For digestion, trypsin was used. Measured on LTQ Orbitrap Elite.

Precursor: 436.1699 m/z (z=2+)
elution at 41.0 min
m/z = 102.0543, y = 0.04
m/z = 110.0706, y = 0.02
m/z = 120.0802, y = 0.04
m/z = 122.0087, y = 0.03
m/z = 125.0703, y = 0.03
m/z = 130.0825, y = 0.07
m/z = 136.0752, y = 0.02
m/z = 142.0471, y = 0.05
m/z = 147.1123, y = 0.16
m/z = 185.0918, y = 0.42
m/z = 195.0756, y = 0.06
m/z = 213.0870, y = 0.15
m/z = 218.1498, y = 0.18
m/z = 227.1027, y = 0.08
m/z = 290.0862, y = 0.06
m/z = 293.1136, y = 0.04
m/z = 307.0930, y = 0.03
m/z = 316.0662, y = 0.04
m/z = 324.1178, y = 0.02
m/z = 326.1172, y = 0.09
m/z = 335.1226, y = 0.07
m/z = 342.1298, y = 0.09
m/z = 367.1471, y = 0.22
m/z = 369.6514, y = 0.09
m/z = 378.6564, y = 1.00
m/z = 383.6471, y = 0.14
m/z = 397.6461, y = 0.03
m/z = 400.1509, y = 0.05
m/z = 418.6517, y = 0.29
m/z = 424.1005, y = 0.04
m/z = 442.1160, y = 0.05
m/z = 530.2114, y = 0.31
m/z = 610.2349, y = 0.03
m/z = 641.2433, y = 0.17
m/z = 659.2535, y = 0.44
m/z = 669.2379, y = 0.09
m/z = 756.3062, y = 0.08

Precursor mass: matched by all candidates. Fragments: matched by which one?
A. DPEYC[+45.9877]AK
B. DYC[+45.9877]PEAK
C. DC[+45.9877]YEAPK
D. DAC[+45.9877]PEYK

A.

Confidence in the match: 0.99
Fragment assignments:
  147.1123 y1
  218.1498 y2
  367.1471 y3
  530.2114 y4
  659.2535 y5
  756.3062 y6
  378.6564 y6 2+
  213.0870 b2
  342.1298 b3
  641.2433 y5-H2O
  369.6514 y6-H2O 2+
  195.0756 b2-H2O
  324.1178 b3-H2O
  185.0918 a2
  227.1027 PE internal
  293.1136 EY internal
  102.0543 immonium E
  136.0752 immonium Y